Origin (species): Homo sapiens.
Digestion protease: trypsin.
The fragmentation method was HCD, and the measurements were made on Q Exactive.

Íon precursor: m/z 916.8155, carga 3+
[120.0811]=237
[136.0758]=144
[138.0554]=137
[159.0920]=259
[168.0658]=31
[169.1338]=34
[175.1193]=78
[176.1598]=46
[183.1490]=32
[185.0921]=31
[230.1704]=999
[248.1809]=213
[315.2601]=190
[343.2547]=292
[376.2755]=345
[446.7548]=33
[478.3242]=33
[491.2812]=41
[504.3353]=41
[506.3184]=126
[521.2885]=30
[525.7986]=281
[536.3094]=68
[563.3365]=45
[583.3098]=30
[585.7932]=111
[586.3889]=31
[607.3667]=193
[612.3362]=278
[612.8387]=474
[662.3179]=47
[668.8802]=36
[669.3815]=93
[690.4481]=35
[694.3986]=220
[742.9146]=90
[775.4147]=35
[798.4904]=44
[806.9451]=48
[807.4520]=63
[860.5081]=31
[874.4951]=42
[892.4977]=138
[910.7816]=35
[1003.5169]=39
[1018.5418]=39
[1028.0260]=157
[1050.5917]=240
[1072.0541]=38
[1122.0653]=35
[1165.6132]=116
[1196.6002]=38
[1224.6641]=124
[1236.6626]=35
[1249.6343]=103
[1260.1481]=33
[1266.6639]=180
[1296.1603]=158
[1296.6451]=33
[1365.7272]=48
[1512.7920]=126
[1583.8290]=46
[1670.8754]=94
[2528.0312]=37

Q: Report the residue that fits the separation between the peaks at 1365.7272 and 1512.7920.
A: Observed 147.0648, residue mass 147.0684, matched to phenylalanine (F).

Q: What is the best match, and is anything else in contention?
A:
1. [TMT6plex]-IYTSPTWSAFVTDSSWSARK[TMT6plex] | 99%

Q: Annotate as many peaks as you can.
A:
m/z 120.0811: F immonium
m/z 136.0758: Y immonium
m/z 159.0920: W immonium
m/z 185.0921: internal SP
m/z 230.1704: whole tag
m/z 315.2601: a1
m/z 343.2547: b1
m/z 376.2755: y1
m/z 478.3242: a2
m/z 506.3184: b2
m/z 525.7986: y7++
m/z 583.3098: y8++
m/z 586.3889: y3-NH3
m/z 607.3667: b3
m/z 690.4481: y4
m/z 694.3986: b4
m/z 874.4951: b6-H2O
m/z 892.4977: b6
m/z 1028.0260: y16++
m/z 1050.5917: y7
m/z 1122.0653: y18++
m/z 1165.6132: b8
m/z 1249.6343: y9-NH3
m/z 1266.6639: y9
m/z 1365.7272: y10
m/z 1512.7920: y11
m/z 1583.8290: b12
m/z 1670.8754: y13